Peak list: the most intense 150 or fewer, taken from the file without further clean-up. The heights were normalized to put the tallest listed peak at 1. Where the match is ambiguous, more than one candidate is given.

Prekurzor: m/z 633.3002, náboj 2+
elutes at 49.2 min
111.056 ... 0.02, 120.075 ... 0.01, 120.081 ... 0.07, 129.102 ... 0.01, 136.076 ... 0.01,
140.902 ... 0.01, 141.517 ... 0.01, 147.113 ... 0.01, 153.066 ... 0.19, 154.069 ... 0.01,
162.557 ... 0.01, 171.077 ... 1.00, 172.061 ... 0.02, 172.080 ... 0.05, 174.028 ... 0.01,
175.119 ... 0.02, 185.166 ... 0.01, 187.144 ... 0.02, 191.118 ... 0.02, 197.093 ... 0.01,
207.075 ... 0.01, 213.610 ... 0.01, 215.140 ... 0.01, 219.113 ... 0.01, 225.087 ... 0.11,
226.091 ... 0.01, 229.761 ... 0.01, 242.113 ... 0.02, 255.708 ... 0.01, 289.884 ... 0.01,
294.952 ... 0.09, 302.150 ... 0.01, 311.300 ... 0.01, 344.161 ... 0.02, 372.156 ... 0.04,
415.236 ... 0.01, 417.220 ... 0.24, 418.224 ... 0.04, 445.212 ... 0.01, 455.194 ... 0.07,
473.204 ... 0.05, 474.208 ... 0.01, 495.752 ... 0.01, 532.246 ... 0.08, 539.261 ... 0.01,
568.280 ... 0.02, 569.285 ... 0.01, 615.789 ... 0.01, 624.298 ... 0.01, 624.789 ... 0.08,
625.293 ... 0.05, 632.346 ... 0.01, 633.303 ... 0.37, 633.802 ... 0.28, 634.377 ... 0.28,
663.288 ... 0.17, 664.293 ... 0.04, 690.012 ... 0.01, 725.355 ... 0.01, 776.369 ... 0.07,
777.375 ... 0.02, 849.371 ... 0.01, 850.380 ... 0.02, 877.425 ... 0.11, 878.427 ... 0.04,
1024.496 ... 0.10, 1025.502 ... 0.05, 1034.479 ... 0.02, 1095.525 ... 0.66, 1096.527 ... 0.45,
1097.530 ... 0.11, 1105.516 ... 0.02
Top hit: [Acetyl]-QAFTIMDQNR
Confidence: 99%
Alternatives: -
Mods: acetylation on the N-terminus; Chemical formula: C53H84N16O18S; Precursor error: -0.9 ppm; Explained intensity: 81%; Bond coverage: 8 of 9; Protein match: Myosin regulatory light chain 10 (MYL10, Q9BUA6); Protein positions: 91-100; Organism: Homo sapiens; Neutral mass: 1264.586 Da; Residues the ladder does not order: Q8-N9
Peak annotations:
* 175.119 = y1
* 417.220 = y3
* 532.246 = y4
* 663.288 = y5
* 776.369 = y6
* 877.425 = y7
* 1024.496 = y8
* 1095.525 = y9
* 171.077 = b1
* 242.113 = b2
* 849.371 = b7
* 539.261 = y9-H2O 2+
* 225.087 = b2-NH3
* 372.156 = b3-NH3
* 473.204 = b4-NH3
* 624.298 = prec-H2O 2+
* 624.789 = prec-NH3 2+
* 633.303 = prec 2+
* 187.144 = internal-TI-CO
* 191.118 = internal-AF-CO
* 215.140 = internal-TI
* 219.113 = internal-AF
* 120.081 = immonium F
* 172.080 = b1 iso1
* 226.091 = b2-NH3 iso1
* 418.224 = y3 iso1
* 474.208 = b4-NH3 iso1
* 625.293 = prec-NH3 2+ iso1
* 633.802 = prec 2+ iso1
* 664.293 = y5 iso1
* 777.375 = y6 iso1
* 878.427 = y7 iso1
* 1025.502 = y8 iso1
* 1096.527 = y9 iso1
* 1097.530 = y9 iso2

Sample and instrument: The analysed material came from Homo sapiens. Fragmentation was done with HCD.